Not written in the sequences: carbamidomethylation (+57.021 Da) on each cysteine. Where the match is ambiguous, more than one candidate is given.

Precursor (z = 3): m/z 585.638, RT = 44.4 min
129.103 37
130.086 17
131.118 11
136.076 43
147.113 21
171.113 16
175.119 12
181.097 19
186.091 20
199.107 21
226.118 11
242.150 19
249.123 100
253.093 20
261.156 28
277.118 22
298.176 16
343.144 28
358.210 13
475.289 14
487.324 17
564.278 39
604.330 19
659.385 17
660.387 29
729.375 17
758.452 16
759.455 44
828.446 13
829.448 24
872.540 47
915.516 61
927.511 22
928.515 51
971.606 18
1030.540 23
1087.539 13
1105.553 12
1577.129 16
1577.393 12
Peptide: FEPTLHDPTIETINK
Est. probability: 99%
Other possibilities: none
Modifications: none
Intensity explained: 38%
Neutral mass: 1753.892 Da
Residues whose order the peaks leave open: F1-E2, P3-H6, P8-I10, T12-I13
Peak annotations:
129.103 37 y1-H2O
130.086 17 y1-NH3
131.118 11 unknown
136.076 43 unknown
147.113 21 y1
171.113 16 unknown
175.119 12 unknown
181.097 19 unknown
186.091 20 unknown
199.107 21 unknown
226.118 11 unknown
242.150 19 unknown
249.123 100 a2
253.093 20 unknown
261.156 28 y2
277.118 22 b2
298.176 16 unknown
343.144 28 unknown
358.210 13 unknown
475.289 14 y4
487.324 17 unknown
564.278 39 internal PTLHD
604.330 19 y5
659.385 17 unknown
660.387 29 unknown
729.375 17 unknown
758.452 16 unknown
759.455 44 unknown
828.446 13 unknown
829.448 24 unknown
872.540 47 unknown
915.516 61 y8
927.511 22 unknown
928.515 51 unknown
971.606 18 unknown
1030.540 23 y9
1087.539 13 unknown
1105.553 12 unknown
1577.129 16 unknown
1577.393 12 unknown

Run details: The sample under study is from Schistosoma mansoni. The sample: material: esophageal fragment; time: adult, 45 days after mouse infection. The protein sample was treated with trypsin for digestion.